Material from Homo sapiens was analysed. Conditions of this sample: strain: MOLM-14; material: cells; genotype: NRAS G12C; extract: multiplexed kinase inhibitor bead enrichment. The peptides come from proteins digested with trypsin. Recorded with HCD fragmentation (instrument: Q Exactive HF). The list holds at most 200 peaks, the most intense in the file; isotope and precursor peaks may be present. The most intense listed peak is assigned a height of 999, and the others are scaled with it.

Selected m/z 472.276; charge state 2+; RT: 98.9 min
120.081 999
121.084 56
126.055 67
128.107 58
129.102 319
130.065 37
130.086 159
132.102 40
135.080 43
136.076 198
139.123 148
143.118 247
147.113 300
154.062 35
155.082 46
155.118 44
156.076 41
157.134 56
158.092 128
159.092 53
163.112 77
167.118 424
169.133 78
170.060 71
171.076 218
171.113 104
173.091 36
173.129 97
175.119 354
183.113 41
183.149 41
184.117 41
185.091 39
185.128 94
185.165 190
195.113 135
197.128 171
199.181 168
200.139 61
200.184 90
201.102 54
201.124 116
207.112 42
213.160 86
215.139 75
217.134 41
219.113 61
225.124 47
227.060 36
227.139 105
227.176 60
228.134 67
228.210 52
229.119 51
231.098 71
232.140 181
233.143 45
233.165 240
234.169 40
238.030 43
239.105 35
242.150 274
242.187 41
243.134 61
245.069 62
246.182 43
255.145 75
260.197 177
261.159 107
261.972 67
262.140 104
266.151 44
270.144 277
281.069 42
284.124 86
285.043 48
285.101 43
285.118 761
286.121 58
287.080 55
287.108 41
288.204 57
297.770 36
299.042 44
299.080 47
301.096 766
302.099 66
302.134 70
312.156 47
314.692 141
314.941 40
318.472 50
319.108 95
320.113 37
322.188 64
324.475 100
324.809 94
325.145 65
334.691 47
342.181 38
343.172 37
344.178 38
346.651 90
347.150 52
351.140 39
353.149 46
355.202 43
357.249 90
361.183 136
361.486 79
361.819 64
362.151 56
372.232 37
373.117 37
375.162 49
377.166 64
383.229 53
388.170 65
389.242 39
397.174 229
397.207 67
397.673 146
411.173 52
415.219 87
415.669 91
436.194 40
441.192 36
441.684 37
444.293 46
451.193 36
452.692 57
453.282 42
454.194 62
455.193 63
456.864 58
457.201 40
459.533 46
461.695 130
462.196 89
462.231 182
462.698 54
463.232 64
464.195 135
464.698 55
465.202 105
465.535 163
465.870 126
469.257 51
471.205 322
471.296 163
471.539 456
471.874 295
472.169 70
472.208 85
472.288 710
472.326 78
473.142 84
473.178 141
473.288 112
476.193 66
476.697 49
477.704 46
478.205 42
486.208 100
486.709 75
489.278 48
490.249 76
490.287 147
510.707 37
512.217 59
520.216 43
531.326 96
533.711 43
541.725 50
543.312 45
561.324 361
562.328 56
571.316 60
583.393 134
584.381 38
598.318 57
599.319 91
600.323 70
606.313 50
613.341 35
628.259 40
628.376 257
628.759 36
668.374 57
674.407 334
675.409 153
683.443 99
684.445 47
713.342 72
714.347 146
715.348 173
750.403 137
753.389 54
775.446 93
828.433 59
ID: [Acetyl]-GAVIATELK (favoured, 80%)
Precursor neutral mass: 942.537 Da
Interpreted peaks:
* 129.102 = y1-H2O
* 130.086 = y1-NH3
* 147.113 = y1
* 171.076 = b2
* 242.150 = a3
* 242.187 = y2-H2O
* 260.197 = y2
* 270.144 = b3
* 383.229 = b4
* 389.242 = y3
* 490.287 = y4
* 543.312 = y5-H2O
* 561.324 = y5
* 562.328 = y5 isotope
* 674.407 = y6
* 675.409 = y6 isotope